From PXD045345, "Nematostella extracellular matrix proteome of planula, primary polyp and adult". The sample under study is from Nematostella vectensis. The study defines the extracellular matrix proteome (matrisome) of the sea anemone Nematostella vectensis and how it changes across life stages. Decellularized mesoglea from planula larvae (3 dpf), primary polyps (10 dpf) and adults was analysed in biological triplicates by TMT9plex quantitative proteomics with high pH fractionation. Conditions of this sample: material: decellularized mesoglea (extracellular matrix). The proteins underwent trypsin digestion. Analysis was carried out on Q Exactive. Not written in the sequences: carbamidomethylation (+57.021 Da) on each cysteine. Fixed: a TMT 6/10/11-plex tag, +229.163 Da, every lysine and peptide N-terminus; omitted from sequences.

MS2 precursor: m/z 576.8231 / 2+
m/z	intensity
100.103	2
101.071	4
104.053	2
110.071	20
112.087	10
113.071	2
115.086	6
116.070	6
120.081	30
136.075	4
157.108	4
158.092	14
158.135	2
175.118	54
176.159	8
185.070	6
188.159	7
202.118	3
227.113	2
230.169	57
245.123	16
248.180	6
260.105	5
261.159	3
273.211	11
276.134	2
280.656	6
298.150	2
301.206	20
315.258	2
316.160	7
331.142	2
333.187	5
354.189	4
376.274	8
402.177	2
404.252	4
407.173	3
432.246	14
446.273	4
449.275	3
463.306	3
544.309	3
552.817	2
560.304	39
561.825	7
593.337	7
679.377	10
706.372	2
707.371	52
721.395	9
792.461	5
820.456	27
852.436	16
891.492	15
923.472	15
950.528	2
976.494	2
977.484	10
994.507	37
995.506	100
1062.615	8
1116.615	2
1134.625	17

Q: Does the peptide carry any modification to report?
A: No modifications to list.

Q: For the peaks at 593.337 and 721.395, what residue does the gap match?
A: Taking the difference yields 128.058, in agreement with glutamine (Q), residue mass 128.059.

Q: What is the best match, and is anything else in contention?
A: AMQFLASR (high, 99%)

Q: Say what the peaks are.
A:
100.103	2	n/a
101.071	4	immonium Q
104.053	2	immonium M
110.071	20	n/a
112.087	10	immonium R-17
113.071	2	n/a
115.086	6	n/a
116.070	6	n/a
120.081	30	immonium F
136.075	4	n/a
157.108	4	y1-18
158.092	14	y1-17
158.135	2	n/a
175.118	54	y1
176.159	8	n/a
185.070	6	n/a
188.159	7	n/a
202.118	3	n/a
227.113	2	n/a
230.169	57	cleaved tag
245.123	16	y2-17
248.180	6	n/a
260.105	5	int MQ
261.159	3	int FL
273.211	11	a1
276.134	2	int QF
280.656	6	n/a
298.150	2	n/a
301.206	20	b1
315.258	2	n/a
316.160	7	y3-17
331.142	2	n/a
333.187	5	y3
354.189	4	n/a
376.274	8	n/a
402.177	2	n/a
404.252	4	a2
407.173	3	int MQF
432.246	14	b2
446.273	4	y4
449.275	3	n/a
463.306	3	n/a
544.309	3	n/a
552.817	2	n/a
560.304	39	b3
561.825	7	n/a
593.337	7	y5
679.377	10	a4
706.372	2	n/a
707.371	52	b4
721.395	9	y6
792.461	5	a5
820.456	27	b5
852.436	16	y7
891.492	15	b6
923.472	15	n/a
950.528	2	n/a
976.494	2	n/a
977.484	10	n/a
994.507	37	n/a
995.506	100	n/a
1062.615	8	n/a
1116.615	2	n/a
1134.625	17	n/a

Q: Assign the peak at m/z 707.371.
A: mz=707.371; ion=b4; description=the first 4 residues (AMQF), charge 1+